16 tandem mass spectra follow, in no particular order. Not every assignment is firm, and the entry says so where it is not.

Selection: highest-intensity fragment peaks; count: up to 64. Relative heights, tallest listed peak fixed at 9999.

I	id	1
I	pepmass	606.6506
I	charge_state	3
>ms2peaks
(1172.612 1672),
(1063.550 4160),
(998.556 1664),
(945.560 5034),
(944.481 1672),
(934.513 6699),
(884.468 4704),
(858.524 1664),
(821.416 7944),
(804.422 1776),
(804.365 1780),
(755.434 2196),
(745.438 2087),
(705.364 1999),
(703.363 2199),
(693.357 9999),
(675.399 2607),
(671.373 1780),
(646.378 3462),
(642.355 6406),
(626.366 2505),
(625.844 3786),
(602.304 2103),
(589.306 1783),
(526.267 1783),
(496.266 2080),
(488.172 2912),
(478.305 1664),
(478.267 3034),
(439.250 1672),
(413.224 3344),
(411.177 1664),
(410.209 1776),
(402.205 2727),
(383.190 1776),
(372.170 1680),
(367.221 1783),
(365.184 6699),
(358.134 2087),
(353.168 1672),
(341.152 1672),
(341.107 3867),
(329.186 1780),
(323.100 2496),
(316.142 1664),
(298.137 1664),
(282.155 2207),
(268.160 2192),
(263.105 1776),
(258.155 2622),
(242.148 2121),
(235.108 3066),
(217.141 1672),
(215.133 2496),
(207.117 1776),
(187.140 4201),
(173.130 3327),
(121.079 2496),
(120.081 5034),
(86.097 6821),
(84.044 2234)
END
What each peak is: 646.38 -> y5, 745.44 -> y6, 858.52 -> y7, 945.56 -> y8, 625.84 -> y11^2, 675.40 -> y12^2, 341.11 -> b3, 323.10 -> b3-18, 84.04 -> a1, 358.13 -> int NDQ, 86.10 -> Imm-L/I, 120.08 -> Imm-F
Peptide call: [-17.0265]-QNDQVSFASLVEELKK
Match confidence: highly likely, 90%
Bonds covered: 7 of 15
Protein: Kinectin (KTN1, Q86UP2)

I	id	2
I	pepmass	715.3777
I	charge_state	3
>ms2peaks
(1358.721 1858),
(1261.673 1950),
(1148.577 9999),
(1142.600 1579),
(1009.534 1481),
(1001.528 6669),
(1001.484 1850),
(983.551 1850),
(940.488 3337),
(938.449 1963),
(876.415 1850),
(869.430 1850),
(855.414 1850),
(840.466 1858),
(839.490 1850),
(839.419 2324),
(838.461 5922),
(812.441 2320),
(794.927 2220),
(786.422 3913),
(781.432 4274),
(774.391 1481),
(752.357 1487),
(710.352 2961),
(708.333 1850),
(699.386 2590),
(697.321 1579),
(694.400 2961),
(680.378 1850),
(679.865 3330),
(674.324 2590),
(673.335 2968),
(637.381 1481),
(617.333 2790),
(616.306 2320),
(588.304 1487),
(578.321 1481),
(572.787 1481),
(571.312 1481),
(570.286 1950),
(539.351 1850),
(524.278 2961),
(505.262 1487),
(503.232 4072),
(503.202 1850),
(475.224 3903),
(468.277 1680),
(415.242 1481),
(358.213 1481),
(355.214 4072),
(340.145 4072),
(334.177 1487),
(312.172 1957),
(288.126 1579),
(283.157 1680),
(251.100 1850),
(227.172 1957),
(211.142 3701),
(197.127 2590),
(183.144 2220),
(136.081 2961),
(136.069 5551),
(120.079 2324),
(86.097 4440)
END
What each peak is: 524.28 -> y4, 694.40 -> y6, 781.43 -> y7, 1148.58 -> y10, 1261.67 -> y11, 1358.72 -> y12, 679.87 -> y12^2, 616.31 -> b5, 673.34 -> b6, 786.42 -> b7, 812.44 -> y15-18^2, 197.13 -> a2, 86.10 -> Imm-L/I, 120.08 -> Imm-F
Peptide call: [-17.0265]-QLDYLGIPLFYGSGLTEFK
Match confidence: highly likely, 90%
Bonds covered: 8 of 18
Protein: Serine/threonine-protein kinase VRK2 (VRK2, Q86Y07)

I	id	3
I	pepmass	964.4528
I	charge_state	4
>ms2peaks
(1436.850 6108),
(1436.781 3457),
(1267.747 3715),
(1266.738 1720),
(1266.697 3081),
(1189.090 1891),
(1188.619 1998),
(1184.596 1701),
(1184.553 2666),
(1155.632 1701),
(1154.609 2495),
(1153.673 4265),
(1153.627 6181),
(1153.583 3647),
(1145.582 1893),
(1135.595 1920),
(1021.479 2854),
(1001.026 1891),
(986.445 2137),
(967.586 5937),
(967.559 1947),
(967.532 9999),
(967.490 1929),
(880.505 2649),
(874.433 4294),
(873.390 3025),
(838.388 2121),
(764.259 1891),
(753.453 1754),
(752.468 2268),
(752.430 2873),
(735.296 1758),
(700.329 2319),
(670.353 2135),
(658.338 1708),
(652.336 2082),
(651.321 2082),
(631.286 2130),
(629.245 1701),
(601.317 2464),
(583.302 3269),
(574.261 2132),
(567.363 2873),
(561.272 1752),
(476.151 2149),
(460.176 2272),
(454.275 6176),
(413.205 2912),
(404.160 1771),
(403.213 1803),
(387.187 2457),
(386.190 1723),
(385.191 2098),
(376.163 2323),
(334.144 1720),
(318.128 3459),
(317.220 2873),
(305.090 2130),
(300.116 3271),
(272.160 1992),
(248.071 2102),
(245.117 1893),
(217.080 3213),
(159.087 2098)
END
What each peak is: 317.22 -> y3, 454.28 -> y4, 567.36 -> y5, 752.43 -> y7, 880.51 -> y8, 967.53 -> y9, 1153.63 -> y10, 1266.70 -> y11, 1436.78 -> y13, 1001.03 -> y18^2, 217.08 -> b2, 318.13 -> b3, 601.32 -> b6, 1135.60 -> y10-18, 300.12 -> b3-18, 413.21 -> b4-18, 583.30 -> b6-18, 670.35 -> b7-18, 986.45 -> b10-18, 272.16 -> int TLG, 305.09 -> int SC[+57.0215]G, 387.19 -> int DTLG, 404.16 -> int SC[+57.0215]GV
Peptide call: TDTLGLSC[+57.0215]GVGSGNC[+57.0215]SNSSSSNFEGLLWSQGQLHGLK
Match confidence: highly likely, 90%
Bonds covered: 13 of 36
Protein: Ribosomal biogenesis protein LAS1L (LAS1L, Q9Y4W2)

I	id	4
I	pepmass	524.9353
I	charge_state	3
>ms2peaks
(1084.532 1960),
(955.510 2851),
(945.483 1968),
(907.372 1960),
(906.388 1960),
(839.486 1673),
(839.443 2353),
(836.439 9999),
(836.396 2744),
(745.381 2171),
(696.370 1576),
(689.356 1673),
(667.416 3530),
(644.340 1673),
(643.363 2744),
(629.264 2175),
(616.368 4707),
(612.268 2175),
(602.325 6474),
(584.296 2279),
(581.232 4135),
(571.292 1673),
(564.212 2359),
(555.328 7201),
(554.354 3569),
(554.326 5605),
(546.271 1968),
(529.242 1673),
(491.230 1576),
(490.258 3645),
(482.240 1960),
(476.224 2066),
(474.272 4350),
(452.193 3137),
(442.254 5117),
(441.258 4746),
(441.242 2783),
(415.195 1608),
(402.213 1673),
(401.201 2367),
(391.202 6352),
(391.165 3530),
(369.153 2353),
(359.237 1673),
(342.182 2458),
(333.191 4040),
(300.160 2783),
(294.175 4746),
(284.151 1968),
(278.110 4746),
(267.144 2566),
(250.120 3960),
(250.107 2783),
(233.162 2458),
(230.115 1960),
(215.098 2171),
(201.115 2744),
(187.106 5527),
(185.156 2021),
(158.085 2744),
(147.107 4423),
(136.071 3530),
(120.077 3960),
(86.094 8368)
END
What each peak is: 294.18 -> y2, 441.24 -> y3, 554.33 -> y4, 667.42 -> y5, 839.44 -> y7, 278.11 -> b2, 391.20 -> b3, 490.26 -> b4, 906.39 -> b8, 250.12 -> a2, 86.09 -> Imm-L/I, 120.08 -> Imm-F
Peptide call: NYIVEDGDIIFFK
Match confidence: almost certain, 99%
Bonds covered: 8 of 12
Protein: Obg-like ATPase 1 (OLA1, Q9NTK5)

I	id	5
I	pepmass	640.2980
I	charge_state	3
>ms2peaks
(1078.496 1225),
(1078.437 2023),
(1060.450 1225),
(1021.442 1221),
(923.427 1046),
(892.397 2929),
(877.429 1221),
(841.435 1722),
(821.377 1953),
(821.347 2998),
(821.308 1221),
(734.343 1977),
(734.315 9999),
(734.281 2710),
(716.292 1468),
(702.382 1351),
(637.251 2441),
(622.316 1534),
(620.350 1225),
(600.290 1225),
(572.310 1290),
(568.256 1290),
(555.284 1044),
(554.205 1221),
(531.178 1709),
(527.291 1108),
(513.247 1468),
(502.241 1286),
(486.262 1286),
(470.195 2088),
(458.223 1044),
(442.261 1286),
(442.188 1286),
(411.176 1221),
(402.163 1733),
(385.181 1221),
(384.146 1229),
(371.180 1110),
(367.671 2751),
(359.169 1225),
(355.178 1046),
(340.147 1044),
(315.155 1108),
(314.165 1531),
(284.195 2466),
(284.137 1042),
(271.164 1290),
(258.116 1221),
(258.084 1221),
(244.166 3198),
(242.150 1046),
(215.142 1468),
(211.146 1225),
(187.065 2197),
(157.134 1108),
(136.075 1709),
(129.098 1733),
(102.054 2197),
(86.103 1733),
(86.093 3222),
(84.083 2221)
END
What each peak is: 637.25 -> y6, 734.32 -> y7, 821.35 -> y8, 411.18 -> y8^2, 892.40 -> y9, 1021.44 -> y10, 1078.44 -> y11, 242.15 -> b3, 458.22 -> b5, 841.44 -> b9, 716.29 -> y7-18, 1060.45 -> y11-18, 102.05 -> Imm-E
Peptide call: GALSENGVIGEASPC[+57.0215]GSEGK
Match confidence: highly likely, 90%
Bonds covered: 8 of 19
Protein: Chromatin remodeling regulator CECR2 (CECR2, Q9BXF3)

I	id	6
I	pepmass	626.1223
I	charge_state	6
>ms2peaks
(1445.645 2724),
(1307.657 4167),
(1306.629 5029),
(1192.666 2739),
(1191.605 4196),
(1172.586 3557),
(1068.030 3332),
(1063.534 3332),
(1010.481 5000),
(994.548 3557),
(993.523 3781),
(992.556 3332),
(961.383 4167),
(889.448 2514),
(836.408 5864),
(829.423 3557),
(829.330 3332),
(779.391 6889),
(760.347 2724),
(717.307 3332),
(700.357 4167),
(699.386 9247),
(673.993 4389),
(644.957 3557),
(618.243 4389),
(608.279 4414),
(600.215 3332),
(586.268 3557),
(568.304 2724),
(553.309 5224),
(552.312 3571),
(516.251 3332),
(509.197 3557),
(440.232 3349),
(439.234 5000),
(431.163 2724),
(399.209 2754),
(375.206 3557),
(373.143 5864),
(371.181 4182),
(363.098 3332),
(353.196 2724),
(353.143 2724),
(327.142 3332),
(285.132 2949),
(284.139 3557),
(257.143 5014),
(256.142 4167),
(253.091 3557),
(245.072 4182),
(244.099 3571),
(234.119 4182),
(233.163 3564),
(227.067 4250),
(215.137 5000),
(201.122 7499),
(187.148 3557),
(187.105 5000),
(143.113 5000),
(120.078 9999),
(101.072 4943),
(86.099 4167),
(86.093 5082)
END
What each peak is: 439.23 -> y3, 552.31 -> y4, 699.39 -> y5, 1191.61 -> y11, 1306.63 -> y12, 829.42 -> y15^2, 1010.48 -> y18^2, 673.99 -> y18^3, 363.10 -> int SDC[+57.0215], 375.21 -> int NFL, 717.31 -> int PWSC[+57.0215]SV, 86.10 -> Imm-L/I, 101.07 -> Imm-Q, 120.08 -> Imm-F
Peptide call: GLPWSC[+57.0215]SVEDVQNFLSDC[+57.0215]TIHDGAAGVHFIYTR
Match confidence: about even, 60%

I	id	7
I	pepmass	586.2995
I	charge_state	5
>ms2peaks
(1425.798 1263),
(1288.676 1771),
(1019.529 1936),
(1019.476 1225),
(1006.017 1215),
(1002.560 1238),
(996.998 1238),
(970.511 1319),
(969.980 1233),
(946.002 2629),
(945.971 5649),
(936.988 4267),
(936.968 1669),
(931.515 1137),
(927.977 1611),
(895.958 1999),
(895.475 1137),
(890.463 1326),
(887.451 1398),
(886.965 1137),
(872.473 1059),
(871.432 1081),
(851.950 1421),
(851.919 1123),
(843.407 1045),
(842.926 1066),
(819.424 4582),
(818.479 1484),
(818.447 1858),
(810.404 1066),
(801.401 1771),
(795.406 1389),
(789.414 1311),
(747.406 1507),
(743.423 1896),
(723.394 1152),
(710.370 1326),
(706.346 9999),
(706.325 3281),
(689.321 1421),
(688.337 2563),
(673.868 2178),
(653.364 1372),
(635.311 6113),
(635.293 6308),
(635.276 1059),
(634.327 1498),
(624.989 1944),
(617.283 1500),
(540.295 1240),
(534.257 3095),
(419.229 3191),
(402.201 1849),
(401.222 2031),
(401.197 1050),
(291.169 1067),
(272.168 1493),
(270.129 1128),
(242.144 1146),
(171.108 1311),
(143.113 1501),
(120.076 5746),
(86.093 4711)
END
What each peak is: 291.17 -> y3, 419.23 -> y4, 534.26 -> y5, 635.29 -> y6, 706.35 -> y7, 819.42 -> y8, 890.46 -> y9, 1019.48 -> b10, 1288.68 -> b12, 795.41 -> b15^2, 851.95 -> b16^2, 895.48 -> b17^2, 945.97 -> b18^2, 1019.53 -> b19^2, 401.22 -> y4-18, 402.20 -> y4-17, 617.28 -> y6-18, 688.34 -> y7-18, 689.32 -> y7-17, 801.40 -> y8-18, 946.00 -> y18-18^2, 842.93 -> b16-18^2, 843.41 -> b16-17^2, 886.97 -> b17-17^2, 936.97 -> b18-18^2
Peptide call: VANDNAPEHALRPGFLSTFALATDQGSK
Match confidence: highly likely, 90%
Bonds covered: 13 of 27
Protein: Ragulator complex protein LAMTOR3 (LAMTOR3, Q9UHA4)

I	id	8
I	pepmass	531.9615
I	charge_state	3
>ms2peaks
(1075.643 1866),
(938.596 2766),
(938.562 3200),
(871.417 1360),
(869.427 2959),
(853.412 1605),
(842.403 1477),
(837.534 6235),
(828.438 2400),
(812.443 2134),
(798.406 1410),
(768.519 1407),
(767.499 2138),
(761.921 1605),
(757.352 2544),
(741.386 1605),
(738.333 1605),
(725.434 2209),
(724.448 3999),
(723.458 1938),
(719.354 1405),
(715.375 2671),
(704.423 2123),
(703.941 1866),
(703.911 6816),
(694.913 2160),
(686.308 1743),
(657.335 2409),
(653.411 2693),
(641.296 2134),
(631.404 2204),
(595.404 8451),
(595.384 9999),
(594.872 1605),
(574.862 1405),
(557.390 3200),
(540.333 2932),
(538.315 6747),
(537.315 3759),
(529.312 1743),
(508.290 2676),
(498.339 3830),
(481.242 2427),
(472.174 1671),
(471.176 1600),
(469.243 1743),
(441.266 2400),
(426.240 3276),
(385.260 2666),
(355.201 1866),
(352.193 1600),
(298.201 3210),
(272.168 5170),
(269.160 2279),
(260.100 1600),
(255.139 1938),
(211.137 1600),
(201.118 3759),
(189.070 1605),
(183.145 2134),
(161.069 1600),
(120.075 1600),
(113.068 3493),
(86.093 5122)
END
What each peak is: 272.17 -> y2, 385.26 -> y3, 595.38 -> y5, 298.20 -> y5^2, 723.46 -> y6, 871.42 -> b8, 853.41 -> b8-18
Peptide call: [+42.0106]-M[+15.9949]PRRAGSGQLPLPR
Match confidence: highly likely, 85%
Bonds covered: 4 of 13
Protein: Protein WWC2 (WWC2, Q6AWC2)

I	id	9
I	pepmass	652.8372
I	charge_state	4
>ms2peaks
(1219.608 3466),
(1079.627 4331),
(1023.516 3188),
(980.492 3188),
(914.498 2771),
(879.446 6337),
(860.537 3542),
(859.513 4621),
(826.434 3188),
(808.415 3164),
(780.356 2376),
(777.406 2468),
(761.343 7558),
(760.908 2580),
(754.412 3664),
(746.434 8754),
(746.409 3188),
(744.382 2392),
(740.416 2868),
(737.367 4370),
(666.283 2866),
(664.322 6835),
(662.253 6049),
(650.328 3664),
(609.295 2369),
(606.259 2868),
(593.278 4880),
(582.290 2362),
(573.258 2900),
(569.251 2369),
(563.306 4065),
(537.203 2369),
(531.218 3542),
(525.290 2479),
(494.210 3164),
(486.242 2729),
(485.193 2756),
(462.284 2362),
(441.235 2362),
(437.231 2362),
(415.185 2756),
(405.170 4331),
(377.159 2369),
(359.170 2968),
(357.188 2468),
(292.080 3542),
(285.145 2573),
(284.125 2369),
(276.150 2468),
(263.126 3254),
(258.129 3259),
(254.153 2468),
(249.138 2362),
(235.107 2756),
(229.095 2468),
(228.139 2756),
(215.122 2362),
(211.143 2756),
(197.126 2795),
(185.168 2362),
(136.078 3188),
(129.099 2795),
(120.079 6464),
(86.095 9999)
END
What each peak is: 462.28 -> y4, 746.43 -> y7, 859.51 -> y8, 1079.63 -> y10, 292.08 -> b2, 405.17 -> b3, 662.25 -> b6, 761.34 -> b7, 86.10 -> Imm-L/I, 136.08 -> Imm-Y
Peptide call: MC[+57.0215]LAADVPLIESGTAGYLGQVTTIK
Match confidence: highly likely, 90%
Bonds covered: 8 of 24
Protein: SUMO-activating enzyme subunit 2 (UBA2, Q9UBT2)

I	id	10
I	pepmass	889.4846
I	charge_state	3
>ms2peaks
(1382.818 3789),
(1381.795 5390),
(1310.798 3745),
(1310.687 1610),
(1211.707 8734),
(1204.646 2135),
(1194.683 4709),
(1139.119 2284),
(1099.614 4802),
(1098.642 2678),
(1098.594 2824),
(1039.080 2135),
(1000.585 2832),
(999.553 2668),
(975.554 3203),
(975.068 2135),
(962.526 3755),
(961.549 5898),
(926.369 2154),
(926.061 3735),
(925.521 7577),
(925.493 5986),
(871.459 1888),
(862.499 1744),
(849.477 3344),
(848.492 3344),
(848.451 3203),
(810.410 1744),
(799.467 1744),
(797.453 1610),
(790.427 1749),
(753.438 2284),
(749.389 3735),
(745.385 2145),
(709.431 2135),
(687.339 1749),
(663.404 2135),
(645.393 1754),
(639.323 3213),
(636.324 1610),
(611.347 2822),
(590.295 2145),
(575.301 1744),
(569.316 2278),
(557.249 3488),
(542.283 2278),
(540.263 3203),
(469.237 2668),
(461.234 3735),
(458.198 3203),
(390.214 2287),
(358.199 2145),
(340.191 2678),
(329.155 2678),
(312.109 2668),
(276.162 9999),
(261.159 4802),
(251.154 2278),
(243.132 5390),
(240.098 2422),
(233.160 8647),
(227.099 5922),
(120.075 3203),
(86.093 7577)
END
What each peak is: 276.16 -> y2, 749.39 -> y7, 848.45 -> y8, 961.55 -> y9, 1098.59 -> y10, 1381.80 -> y13, 925.49 -> y17^2, 1039.08 -> y19^2, 1139.12 -> y21^2, 261.16 -> b2, 461.23 -> b4, 233.16 -> a2
Peptide call: FIEAEQVPELEAVLHLVIASSDTR
Match confidence: highly likely, 90%
Bonds covered: 11 of 23
Protein: Proteasome adapter and scaffold protein ECM29 (ECPAS, Q5VYK3)

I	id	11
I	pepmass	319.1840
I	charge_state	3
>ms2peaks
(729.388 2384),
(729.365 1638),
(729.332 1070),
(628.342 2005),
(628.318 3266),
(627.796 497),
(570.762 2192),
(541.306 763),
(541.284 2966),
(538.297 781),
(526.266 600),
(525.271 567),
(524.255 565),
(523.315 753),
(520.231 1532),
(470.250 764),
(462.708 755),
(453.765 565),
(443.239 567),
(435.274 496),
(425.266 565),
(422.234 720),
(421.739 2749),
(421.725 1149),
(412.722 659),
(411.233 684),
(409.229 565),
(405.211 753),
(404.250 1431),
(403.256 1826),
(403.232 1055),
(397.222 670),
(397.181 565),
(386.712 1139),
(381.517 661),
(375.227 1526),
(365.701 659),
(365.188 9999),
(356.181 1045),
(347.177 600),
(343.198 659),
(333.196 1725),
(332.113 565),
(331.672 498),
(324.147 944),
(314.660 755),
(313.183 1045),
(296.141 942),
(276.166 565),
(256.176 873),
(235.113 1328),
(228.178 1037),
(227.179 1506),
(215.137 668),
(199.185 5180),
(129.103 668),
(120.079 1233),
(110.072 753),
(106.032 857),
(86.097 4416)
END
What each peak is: 333.20 -> y2, 470.25 -> y3, 541.28 -> y4, 628.32 -> y5, 314.66 -> y5^2, 729.37 -> y6, 365.19 -> y6^2, 421.73 -> y7^2, 227.18 -> b2, 405.21 -> b7^2, 129.10 -> y1-18, 524.26 -> y4-17, 356.18 -> y6-18^2, 412.72 -> y7-18^2, 313.18 -> precursor-18^3, 215.14 -> int IT, 397.18 -> int TSAH, 86.10 -> Imm-L/I, 110.07 -> Imm-H
Peptide call: LITSAHWK
Match confidence: almost certain, 99%
Bonds covered: 7 of 7
Protein: E3 ubiquitin-protein ligase UBR4 (UBR4, Q5T4S7)

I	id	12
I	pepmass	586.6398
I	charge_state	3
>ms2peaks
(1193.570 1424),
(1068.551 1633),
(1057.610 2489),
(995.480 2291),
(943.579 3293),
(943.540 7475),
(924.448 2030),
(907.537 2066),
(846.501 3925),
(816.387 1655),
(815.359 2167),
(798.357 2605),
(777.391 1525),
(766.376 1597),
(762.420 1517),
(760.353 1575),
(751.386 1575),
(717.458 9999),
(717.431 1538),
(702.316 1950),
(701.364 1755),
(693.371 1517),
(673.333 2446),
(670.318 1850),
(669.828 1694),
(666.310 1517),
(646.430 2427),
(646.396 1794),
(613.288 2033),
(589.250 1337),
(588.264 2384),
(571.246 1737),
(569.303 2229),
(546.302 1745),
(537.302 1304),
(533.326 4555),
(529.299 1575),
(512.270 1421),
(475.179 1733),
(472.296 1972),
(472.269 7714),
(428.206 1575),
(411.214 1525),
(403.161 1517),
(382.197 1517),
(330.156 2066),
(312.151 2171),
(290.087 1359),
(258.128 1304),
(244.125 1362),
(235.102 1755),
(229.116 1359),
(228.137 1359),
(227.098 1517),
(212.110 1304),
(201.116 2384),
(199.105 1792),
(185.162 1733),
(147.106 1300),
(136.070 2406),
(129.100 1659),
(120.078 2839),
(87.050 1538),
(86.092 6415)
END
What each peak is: 533.33 -> y5, 717.46 -> y7, 846.50 -> y8, 943.54 -> y9, 472.27 -> y9^2, 1057.61 -> y10, 529.30 -> y10^2, 403.16 -> b3, 815.36 -> b7, 129.10 -> y1-18, 798.36 -> b7-17
Peptide call: LC[+57.0215]EQGINPEALSSVIK
Match confidence: highly likely, 90%
Bonds covered: 6 of 15
Protein: Mitotic-spindle organizing protein 1 (MZT1, Q08AG7)

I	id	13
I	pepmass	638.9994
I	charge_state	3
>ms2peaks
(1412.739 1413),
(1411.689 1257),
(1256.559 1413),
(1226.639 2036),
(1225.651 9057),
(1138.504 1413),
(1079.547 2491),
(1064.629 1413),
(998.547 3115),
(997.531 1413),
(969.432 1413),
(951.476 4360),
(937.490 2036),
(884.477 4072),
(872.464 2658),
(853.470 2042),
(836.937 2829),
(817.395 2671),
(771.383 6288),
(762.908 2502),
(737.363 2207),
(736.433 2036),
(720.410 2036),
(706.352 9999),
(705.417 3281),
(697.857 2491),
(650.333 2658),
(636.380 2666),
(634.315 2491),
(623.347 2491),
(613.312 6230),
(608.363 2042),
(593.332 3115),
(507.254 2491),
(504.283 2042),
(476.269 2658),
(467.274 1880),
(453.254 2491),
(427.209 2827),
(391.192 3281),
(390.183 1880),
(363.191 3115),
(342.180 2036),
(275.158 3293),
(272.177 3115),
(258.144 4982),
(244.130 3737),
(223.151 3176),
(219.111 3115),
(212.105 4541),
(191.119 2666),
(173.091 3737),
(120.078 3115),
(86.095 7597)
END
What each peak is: 634.32 -> y5, 771.38 -> y6, 884.48 -> y7, 997.53 -> y8, 1225.65 -> y10, 706.35 -> y11^2, 762.91 -> y12^2, 173.09 -> b2, 244.13 -> b3, 391.19 -> b4, 504.28 -> b5, 258.14 -> y2-17, 697.86 -> y11-17^2, 705.42 -> int PMLIHI, 86.10 -> Imm-L/I, 120.08 -> Imm-F
Peptide call: TAAFIWPMLIHIMDQK
Match confidence: almost certain, 99%
Bonds covered: 9 of 15
Protein: ATP-dependent RNA helicase DDX42 (DDX42, Q86XP3)

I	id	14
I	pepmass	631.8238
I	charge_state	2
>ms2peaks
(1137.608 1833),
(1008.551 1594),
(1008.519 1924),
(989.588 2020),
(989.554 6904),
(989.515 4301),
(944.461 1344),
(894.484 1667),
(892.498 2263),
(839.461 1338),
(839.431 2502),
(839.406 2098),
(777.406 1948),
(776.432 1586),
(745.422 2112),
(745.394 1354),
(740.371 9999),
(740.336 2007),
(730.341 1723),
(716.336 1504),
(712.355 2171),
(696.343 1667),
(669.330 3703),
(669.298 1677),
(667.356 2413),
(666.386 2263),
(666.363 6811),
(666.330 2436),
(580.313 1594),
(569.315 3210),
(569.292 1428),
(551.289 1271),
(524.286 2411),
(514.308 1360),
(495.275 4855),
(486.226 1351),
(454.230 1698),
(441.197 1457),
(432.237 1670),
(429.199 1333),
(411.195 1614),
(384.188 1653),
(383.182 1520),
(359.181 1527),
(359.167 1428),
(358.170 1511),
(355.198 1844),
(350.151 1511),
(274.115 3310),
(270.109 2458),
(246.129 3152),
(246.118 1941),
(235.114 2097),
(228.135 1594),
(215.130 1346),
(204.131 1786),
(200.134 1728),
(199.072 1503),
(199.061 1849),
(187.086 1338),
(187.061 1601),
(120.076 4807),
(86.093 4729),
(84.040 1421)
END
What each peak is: 204.13 -> y2, 432.24 -> y4, 777.41 -> y7, 989.55 -> y9, 495.28 -> y9^2, 274.12 -> b2, 246.12 -> a2, 86.09 -> Imm-L/I
Peptide call: WSVLKC[+57.0215]GEVGK
Match confidence: more likely than not, 80%

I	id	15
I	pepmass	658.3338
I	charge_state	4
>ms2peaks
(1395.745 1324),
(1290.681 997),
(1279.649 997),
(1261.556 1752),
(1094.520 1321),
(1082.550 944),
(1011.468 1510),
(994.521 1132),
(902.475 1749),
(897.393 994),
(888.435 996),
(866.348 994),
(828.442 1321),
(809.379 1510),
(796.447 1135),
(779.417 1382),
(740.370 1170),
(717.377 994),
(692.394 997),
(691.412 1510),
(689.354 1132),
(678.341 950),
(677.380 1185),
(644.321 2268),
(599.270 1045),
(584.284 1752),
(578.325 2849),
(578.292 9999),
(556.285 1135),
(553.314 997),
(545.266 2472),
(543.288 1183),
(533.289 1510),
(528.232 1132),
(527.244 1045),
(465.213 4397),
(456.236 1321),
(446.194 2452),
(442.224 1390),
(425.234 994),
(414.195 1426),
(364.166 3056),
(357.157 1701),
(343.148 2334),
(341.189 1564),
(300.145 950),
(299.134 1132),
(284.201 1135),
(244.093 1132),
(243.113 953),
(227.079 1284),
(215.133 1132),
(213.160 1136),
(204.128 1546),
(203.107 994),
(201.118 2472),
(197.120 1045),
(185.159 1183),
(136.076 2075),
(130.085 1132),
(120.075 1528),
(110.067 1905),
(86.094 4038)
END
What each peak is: 364.17 -> y3, 465.21 -> y4, 578.29 -> y5, 446.19 -> b4, 545.27 -> b5, 644.32 -> b6, 828.44 -> b8, 130.09 -> y1-17, 299.13 -> b3-18, 527.24 -> b5-18, 528.23 -> b5-17, 740.37 -> b7-17, 86.09 -> Imm-L/I
Peptide call: TTNEVVLAVEFHPTDANTIITC[+57.0215]GK
Match confidence: highly likely, 90%
Bonds covered: 7 of 23
Protein: Echinoderm microtubule-associated protein-like 4 (EML4, Q9HC35)

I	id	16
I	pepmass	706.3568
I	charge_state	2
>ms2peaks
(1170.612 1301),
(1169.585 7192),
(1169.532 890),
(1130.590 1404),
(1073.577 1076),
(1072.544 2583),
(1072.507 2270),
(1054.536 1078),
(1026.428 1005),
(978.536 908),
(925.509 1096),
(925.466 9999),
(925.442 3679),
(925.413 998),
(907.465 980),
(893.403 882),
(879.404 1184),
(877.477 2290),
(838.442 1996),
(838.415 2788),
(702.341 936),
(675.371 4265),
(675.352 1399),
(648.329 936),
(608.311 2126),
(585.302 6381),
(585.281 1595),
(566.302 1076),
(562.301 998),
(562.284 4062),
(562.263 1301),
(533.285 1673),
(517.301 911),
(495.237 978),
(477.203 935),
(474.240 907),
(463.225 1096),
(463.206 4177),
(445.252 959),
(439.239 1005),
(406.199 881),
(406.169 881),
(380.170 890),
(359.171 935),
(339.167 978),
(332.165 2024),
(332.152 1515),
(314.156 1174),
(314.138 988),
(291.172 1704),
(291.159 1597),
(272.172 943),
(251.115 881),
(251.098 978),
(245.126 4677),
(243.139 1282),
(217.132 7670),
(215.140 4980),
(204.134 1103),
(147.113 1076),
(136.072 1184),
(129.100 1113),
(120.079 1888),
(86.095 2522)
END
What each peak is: 147.11 -> y1, 204.13 -> y2, 291.17 -> y3, 406.20 -> y4, 463.21 -> y5, 562.28 -> y6, 675.37 -> y7, 838.44 -> y8, 925.47 -> y9, 1072.54 -> y10, 1169.59 -> y11, 585.30 -> y11^2, 907.47 -> y9-18, 1054.54 -> y10-18, 215.14 -> a2, 332.17 -> int PFS, 608.31 -> int PFSYL, 86.10 -> Imm-L/I, 120.08 -> Imm-F
Peptide call: EIPFSYLVGDSGK
Match confidence: almost certain, 99%
Bonds covered: 11 of 12
Protein: LINE-1 type transposase domain-containing protein 1 (L1TD1, Q5T7N2)

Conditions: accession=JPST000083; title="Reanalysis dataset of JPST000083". Derived from Homo sapiens. Deep proteome profiling of a human induced pluripotent stem cell line by single-shot LC-MS/MS on a two-meter monolithic silica C18 capillary column without prefractionation. there are no experimental groups. iPSC protein digest analysed without prefractionation on a two-meter monolithic silica C18 capillary column coupled to a TripleTOF 5600; data searched with ProteinPilot, X!Tandem and Comet against UniProt/Swiss-Prot human. The sample was digested using trypsin. Acquisition was done on TripleTOF 5600.